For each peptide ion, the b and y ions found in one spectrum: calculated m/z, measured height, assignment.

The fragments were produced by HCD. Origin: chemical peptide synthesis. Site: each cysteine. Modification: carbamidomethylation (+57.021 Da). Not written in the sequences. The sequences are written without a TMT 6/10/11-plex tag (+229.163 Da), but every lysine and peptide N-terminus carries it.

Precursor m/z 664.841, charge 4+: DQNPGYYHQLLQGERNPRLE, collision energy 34
(587.299, 999) (b3+)
(726.900, 911) (y12++)
(795.429, 764) (y13++)
(741.373, 646) (b5+)
(662.870, 588) (y11++)
(876.961, 441) (y14++)
(473.256, 353) (b2+)
(530.622, 353) (y13+++)
(904.436, 294) (b6+)
(345.197, 264) (b1+)
(606.328, 206) (y10++)
(514.298, 176) (y4+)
(690.689, 176) (y17+++)
(958.492, 176) (y15++)
(1067.500, 147) (b7+)
(148.060, 118) (y1+)
(987.003, 118) (y16++)
(1035.529, 118) (y17++)
(392.725, 88) (y6++)
(628.341, 88) (y5+)
(666.812, 88) (b9++)
(723.354, 88) (b10++)
(784.442, 88) (y6+)
(549.786, 59) (y9++)
(584.976, 59) (y14+++)
(602.783, 59) (b8++)
(684.351, 59) (b4+)
(261.145, 29) (y2+)
(639.331, 29) (y15+++)

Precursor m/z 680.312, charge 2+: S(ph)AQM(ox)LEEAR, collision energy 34
(246.156, 999) (y2+)
(175.119, 390) (y1+)
(375.199, 260) (y3+)
(397.169, 260) (b1+)
(596.264, 170) (b3+)
(617.325, 160) (y5+)
(504.241, 80) (y4+)
(743.300, 80) (b4+)
(963.456, 60) (y8+)
(764.361, 50) (y6+)
(856.384, 40) (b5+)
(1114.469, 40) (b7+)
(468.206, 30) (b2+)
(892.419, 30) (y7+)
(985.426, 30) (b6+)
(1185.506, 10) (b8+)

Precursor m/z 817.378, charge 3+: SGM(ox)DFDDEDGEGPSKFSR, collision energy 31
(597.327, 999) (y9++)
(719.362, 368) (y11++)
(504.295, 315) (y7++)
(776.876, 315) (y12++)
(907.923, 210) (y14++)
(834.389, 158) (y13++)
(1257.478, 158) (b9+)
(636.286, 105) (b4+)
(654.841, 105) (y10++)
(898.381, 105) (b6+)
(1013.408, 105) (b7+)

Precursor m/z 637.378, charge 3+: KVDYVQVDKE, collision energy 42
(401.265, 999) (b3++)
(505.318, 240) (y2+)
(482.797, 130) (b4++)
(801.523, 130) (b3+)
(620.345, 100) (y3+)
(294.218, 80) (b1++)
(587.428, 80) (b1+)
(719.414, 70) (y4+)
(532.331, 60) (b5++)
(596.361, 50) (b6++)
(847.472, 50) (y5+)
(964.587, 40) (b4+)
(343.752, 30) (b2++)
(686.497, 20) (b2+)
(946.541, 20) (y6+)
(1063.655, 20) (b5+)
(1191.714, 20) (b6+)
(703.408, 10) (b8++)
(1109.604, 10) (y7+)

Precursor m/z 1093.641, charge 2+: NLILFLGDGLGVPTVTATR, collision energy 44
(344.213, 999) (b1+)
(457.297, 839) (b2+)
(570.381, 549) (b3+)
(683.465, 300) (b4+)
(1071.616, 290) (y11+)
(175.119, 180) (y1+)
(830.534, 130) (b5+)
(745.420, 120) (y7+)
(448.251, 50) (y4+)
(1243.664, 50) (y13+)
(347.204, 40) (y3+)
(1356.748, 40) (y14+)
(276.167, 30) (y2+)
(547.320, 30) (y5+)
(901.510, 30) (y9+)
(943.618, 30) (b6+)
(1172.688, 30) (b9+)
(1503.817, 30) (y15+)
(844.489, 20) (y8+)
(1014.594, 20) (y10+)
(1115.666, 20) (b8+)
(1186.643, 20) (y12+)
(1616.901, 20) (y16+)
(648.367, 10) (y6+)
(1000.639, 10) (b7+)

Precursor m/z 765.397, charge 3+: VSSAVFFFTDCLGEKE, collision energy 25
(691.382, 999) (y4+)
(820.477, 589) (b6+)
(967.545, 519) (b7+)
(673.408, 410) (b5+)
(505.318, 290) (y2+)
(1114.613, 240) (b8+)
(804.466, 230) (y5+)
(634.361, 180) (y3+)
(1079.524, 170) (y7+)
(1180.572, 170) (y8+)
(964.497, 140) (y6+)
(1330.688, 90) (b10+)
(574.340, 70) (b4+)
(664.324, 70) (y9++)
(1215.661, 70) (b9+)
(1327.640, 60) (y9+)
(482.752, 50) (y6++)
(590.789, 50) (y8++)
(737.858, 50) (y10++)
(402.737, 30) (y5++)
(540.266, 30) (y7++)
(1490.719, 30) (b11+)
(148.060, 20) (y1+)

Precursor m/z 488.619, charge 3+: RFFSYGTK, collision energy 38
(534.345, 999) (y3+)
(376.276, 659) (y1+)
(477.323, 330) (y2+)
(193.639, 280) (b1++)
(697.408, 190) (y4+)
(384.224, 150) (b4++)
(386.271, 100) (b1+)
(494.266, 90) (b6++)
(784.440, 90) (y5+)
(340.708, 80) (b3++)
(239.165, 70) (y2++)
(267.173, 60) (b2++)
(465.755, 60) (b5++)
(466.258, 50) (y6++)
(680.408, 50) (b3+)
(767.440, 50) (b4+)
(267.676, 40) (y3++)
(533.340, 40) (b2+)
(544.790, 40) (b7++)
(931.509, 40) (y6+)
(930.503, 20) (b5+)
(987.525, 20) (b6+)
(1078.577, 20) (y7+)

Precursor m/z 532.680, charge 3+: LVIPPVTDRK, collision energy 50
(442.323, 999) (b2+)
(343.254, 789) (b1+)
(555.407, 679) (b3+)
(376.276, 270) (y1+)
(521.316, 180) (y7++)
(532.377, 160) (y2+)
(266.692, 130) (y2++)
(1041.625, 130) (y7+)
(944.573, 70) (y6+)
(472.790, 60) (y6++)
(748.451, 30) (y4+)
(847.520, 20) (y5+)
(647.404, 10) (y3+)

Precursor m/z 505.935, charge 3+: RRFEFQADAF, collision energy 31
(640.341, 999) (b8++)
(166.086, 170) (y1+)
(675.859, 140) (b9++)
(547.309, 80) (b6++)
(582.827, 50) (b7++)
(237.123, 30) (y2+)
(409.745, 20) (b4++)
(483.280, 20) (b5++)

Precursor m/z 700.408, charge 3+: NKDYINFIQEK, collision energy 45
(408.753, 999) (b3++)
(603.848, 290) (b6++)
(490.284, 250) (b4++)
(376.276, 220) (y1+)
(816.498, 180) (b3+)
(633.377, 170) (y3+)
(505.318, 150) (y2+)
(546.826, 100) (b5++)
(746.461, 70) (y4+)
(344.213, 60) (b1+)
(979.561, 60) (b4+)
(1206.688, 50) (b6+)
(351.239, 30) (b2++)
(677.382, 30) (b7++)
(893.529, 30) (y5+)
(1007.572, 30) (y6+)
(701.471, 20) (b2+)
(1092.645, 20) (b5+)
(642.363, 10) (y8++)

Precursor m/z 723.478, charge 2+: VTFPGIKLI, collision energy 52
(329.239, 999) (b1+)
(430.286, 699) (b2+)
(577.355, 190) (b3+)
(602.444, 100) (y3+)
(731.429, 90) (b5+)
(869.602, 50) (y6+)
(358.268, 30) (y4++)
(772.549, 30) (y5+)
(674.407, 20) (b4+)
(715.528, 20) (y4+)
(844.513, 10) (b6+)